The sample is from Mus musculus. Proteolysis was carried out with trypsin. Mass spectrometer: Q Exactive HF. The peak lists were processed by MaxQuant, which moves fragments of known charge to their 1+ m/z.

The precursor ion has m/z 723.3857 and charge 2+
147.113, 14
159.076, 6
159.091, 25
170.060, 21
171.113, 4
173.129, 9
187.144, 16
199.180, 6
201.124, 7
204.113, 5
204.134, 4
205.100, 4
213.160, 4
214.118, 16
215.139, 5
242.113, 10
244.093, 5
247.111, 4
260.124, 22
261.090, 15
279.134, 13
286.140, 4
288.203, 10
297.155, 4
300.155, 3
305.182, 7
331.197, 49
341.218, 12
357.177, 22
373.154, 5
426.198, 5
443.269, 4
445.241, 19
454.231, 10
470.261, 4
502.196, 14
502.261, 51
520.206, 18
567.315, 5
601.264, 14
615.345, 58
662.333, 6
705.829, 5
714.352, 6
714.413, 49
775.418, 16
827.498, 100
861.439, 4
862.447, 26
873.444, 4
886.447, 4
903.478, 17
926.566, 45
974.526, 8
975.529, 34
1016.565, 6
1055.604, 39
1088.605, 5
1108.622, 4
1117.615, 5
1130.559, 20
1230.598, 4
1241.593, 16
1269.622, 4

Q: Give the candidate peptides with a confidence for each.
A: TGTMEVLVLGNPSK
ID confidence: confident
Also possible: n/a

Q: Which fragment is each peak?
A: 147.11 [y1+], 159.08 [b2+], 171.11 [int LG], 213.16 [int VL], 242.11 [b3-H2O+], 260.12 [b3+], 261.09 [int ME], 331.20 [y3+], 373.15 [b4-H2O+], 445.24 [y4+], 502.20 [b5-H2O+], 502.26 [y5+], 520.21 [b5+], 601.26 [b6-H2O+], 615.35 [y6+], 714.35 [b7-H2O+], 714.41 [y7+], 827.50 [y8+], 926.57 [y9+], 1055.60 [y10+]

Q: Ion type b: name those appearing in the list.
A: b2, b3 and b5.